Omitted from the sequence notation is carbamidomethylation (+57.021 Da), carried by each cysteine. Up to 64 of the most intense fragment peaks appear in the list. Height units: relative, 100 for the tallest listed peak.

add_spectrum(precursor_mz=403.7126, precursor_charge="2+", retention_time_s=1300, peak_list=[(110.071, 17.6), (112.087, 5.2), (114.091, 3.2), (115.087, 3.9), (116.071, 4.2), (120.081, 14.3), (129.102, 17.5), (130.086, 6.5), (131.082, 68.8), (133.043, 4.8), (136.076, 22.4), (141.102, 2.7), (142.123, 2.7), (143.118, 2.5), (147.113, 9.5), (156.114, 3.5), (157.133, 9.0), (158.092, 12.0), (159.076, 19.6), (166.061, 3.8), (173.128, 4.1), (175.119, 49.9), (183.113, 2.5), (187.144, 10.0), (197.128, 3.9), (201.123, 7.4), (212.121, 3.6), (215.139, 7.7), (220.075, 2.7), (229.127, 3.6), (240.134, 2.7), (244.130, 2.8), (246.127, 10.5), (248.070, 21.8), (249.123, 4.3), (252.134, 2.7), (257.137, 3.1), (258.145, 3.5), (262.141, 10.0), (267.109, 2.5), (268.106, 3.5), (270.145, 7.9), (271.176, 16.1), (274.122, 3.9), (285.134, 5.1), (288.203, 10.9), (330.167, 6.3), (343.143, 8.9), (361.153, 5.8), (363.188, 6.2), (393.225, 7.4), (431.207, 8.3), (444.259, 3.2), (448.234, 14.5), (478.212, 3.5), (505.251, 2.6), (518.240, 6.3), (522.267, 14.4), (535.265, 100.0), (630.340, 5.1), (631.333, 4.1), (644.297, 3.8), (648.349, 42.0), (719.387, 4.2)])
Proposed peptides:
1. SAISCIR	99%
Mods: only the fixed ones; Elemental formula: C32H59N11O11S; Calculated mass: 805.4116 Da; Share of listed intensity explained: 63%; Bonds covered: 6 of 6; Order not shown by the fragments: none
Explained peaks: 175.119 = y1, 288.203 = y2, 448.234 = y3, 535.265 = y4, 648.349 = y5, 719.387 = y6, 159.076 = b2, 158.092 = y1-NH3, 271.176 = y2-NH3, 431.207 = y3-NH3, 518.240 = y4-NH3, 630.340 = y5-H2O, 131.082 = a2, 173.128 = IS-CO internal, 183.113 = IS-H2O internal, 201.123 = IS internal, 220.075 = SC-CO internal, 246.127 = CI-CO internal, 248.070 = SC internal, 274.122 = CI internal, 343.143 = ISC-H2O internal, 361.153 = ISC internal, 112.087 = immonium R-NH3, 133.043 = immonium C(cam)

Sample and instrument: The sample: run type: standard. Spectra were acquired by HCD fragmentation. Origin: chemical peptide synthesis.